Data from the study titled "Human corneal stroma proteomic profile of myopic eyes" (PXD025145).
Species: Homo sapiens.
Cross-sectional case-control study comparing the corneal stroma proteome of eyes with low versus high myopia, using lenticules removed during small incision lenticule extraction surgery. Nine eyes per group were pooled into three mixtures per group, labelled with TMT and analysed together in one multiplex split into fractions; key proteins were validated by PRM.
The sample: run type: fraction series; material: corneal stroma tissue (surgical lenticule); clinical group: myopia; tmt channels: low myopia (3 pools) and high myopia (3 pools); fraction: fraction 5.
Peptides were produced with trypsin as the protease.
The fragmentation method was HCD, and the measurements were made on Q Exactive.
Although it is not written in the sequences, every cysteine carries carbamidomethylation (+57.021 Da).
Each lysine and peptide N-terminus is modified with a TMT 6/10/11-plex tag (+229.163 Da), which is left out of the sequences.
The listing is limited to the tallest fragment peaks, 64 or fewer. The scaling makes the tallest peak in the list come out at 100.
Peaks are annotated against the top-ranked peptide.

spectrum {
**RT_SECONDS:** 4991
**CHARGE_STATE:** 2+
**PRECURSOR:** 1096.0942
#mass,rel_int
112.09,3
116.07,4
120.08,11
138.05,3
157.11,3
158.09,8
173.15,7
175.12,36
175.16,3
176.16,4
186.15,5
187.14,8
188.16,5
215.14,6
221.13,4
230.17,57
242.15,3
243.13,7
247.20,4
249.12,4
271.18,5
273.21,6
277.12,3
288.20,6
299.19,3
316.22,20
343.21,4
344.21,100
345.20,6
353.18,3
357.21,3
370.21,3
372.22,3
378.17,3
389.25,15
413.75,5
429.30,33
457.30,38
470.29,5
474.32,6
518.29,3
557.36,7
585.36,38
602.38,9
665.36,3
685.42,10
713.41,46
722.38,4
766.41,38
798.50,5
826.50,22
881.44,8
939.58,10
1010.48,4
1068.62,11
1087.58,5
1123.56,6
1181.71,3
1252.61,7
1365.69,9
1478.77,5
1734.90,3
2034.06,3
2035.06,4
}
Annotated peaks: 175.12 y1 +R; 288.20 y2 +L; 389.25 y3 +T; 518.29 y4 +E; 665.36 y5 +F; 766.41 y6 +T; 881.44 y7 +D; 1010.48 y8 +E; 1123.56 y9 +I; 1252.61 y10 +E; 1365.69 y11 +I; 1478.77 y12 +I; 1734.90 y14 +QQ; 344.21 b1 +N; 457.30 b2 +I; 585.36 b3 +Q; 713.41 b4 +Q; 826.50 b5 +I; 939.58 b6 +I; 1068.62 b7 +E; 1181.71 b8 +I; 157.11 y1-H2O; 158.09 y1-NH3; 271.18 y2-NH3; 372.22 y3-NH3; 316.22 a1; 429.30 a2; 557.36 a3; 685.42 a4; 798.50 a5; 1087.58 precursor-NH3^2+; 187.14 int(TL-CO); 215.14 int(TL); 221.13 int(TF-CO); 242.15 int(IQ); 243.13 int(IE); 249.12 int(TF); 277.12 int(FE); 370.21 int(IQQ); 378.17 int(TFE); 112.09 immonium R-NH3; 120.08 immonium F; 230.17 whole tag
Call: NIQQIIEIEDTFETLR (near certain, 99%)
Modifications: only the fixed ones
Formula: C94[13C]4H160N23[15N]O32
Mass error: +0.2 ppm
Intensity explained: 86%
Backbone bonds with an ion: 15 of 15
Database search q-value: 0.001
From protein: Transforming growth factor-beta-induced protein ig-h3 (TGFBI, Q15582)
Protein positions: 242-257
Stretches of unproven order: none